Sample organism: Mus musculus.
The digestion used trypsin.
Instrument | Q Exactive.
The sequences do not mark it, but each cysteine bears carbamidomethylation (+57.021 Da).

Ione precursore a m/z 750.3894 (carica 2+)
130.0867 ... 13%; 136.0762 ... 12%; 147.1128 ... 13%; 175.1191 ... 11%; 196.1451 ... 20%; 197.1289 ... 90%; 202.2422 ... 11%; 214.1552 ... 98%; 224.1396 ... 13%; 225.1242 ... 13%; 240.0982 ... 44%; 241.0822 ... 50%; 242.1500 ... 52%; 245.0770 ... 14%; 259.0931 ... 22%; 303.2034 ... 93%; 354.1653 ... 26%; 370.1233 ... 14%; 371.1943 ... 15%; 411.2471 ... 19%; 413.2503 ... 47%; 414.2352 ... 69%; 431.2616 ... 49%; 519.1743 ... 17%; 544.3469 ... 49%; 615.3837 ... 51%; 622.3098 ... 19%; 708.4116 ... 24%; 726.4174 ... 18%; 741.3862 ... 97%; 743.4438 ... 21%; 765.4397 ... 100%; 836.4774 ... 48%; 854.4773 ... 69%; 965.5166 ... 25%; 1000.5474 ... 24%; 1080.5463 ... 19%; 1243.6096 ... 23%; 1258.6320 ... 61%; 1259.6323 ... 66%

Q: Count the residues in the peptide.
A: The peptide is 12 residues long.

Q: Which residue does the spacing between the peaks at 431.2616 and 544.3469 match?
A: The gap equals 113.0853 and corresponds to leucine or isoleucine (L/I), which has a residue mass of 113.0841.

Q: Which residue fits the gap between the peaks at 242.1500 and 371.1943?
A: The interval measures 129.0443 and matches glutamate (E), residue mass 129.0426.

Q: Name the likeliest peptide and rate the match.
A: QLEEEQQALQK[Formyl]K, high

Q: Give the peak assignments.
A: y1-NH3 (130.0867), y1 (147.1128), a2 (214.1552), b2-H2O (224.1396), b2-NH3 (225.1242), int(EE-H2O) (241.0822), b2 (242.1500), int(EE) (259.0931), y2 (303.2034), b3-NH3 (354.1653), b3 (371.1943), y3-H2O (413.2503), y3-NH3 (414.2352), y3 (431.2616), y4 (544.3469), y5 (615.3837), y6-NH3 (726.4174), parent-H2O++ (741.3862), y6 (743.4438), y7-NH3 (854.4773), y8 (1000.5474), y10 (1258.6320), y10 13C (1259.6323)

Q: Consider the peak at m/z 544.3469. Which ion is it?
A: That's y4 at m/z 544.3469, in other words the last 4 residues (LQKK), charge 1+.

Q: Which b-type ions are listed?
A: b2 and b3.

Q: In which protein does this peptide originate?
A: Tropomyosin beta chain (Tpm2, P58774), residues 38 to 49.

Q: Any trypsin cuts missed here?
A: Count: 0.